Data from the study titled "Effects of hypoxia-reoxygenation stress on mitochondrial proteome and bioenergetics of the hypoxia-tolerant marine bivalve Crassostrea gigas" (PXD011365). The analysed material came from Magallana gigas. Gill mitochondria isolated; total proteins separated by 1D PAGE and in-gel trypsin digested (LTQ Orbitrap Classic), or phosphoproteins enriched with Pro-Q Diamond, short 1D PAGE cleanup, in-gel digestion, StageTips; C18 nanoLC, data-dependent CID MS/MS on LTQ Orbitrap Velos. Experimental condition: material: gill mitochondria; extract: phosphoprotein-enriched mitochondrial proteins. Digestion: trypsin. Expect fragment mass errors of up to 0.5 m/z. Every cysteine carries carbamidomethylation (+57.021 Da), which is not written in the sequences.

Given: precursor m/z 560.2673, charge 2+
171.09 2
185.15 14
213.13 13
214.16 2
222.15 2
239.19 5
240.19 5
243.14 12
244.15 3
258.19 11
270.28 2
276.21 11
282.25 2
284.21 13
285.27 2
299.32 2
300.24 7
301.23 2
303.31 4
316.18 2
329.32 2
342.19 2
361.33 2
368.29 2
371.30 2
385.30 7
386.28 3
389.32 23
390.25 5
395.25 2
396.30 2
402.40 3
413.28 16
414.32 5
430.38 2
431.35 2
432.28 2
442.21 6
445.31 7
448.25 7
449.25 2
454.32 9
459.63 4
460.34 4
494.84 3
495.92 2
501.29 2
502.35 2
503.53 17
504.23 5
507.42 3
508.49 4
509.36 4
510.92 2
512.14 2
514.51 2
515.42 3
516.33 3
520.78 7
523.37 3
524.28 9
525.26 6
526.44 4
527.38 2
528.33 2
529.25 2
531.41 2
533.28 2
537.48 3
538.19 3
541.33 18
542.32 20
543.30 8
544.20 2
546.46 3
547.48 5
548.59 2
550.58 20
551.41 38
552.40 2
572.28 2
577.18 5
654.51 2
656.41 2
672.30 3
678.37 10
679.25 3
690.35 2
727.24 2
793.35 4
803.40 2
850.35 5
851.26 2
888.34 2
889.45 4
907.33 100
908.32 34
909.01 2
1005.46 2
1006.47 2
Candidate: LVGGDTESEGR (firm)
Elemental formula: C44H74N14O20
Precursor error: -0.3 ppm
Matched intensity: 42%
Observed mass: 1118.520 Da
Residues whose order the peaks leave open: L1-V2, S8-R11
Fragment matches: 185.15 [a2], 213.13 [b2], 442.21 [b5], 448.25 [y4], 449.25 [y4 isotope], 454.32 [y9 2+], 543.30 [b6], 544.20 [b6 isotope], 551.41 [precursor-H2O 2+], 577.18 [y5], 672.30 [b7], 678.37 [y6], 679.25 [y6 isotope], 793.35 [y7], 850.35 [y8], 851.26 [y8 isotope], 889.45 [y9-H2O], 907.33 [y9], 908.32 [y9 isotope]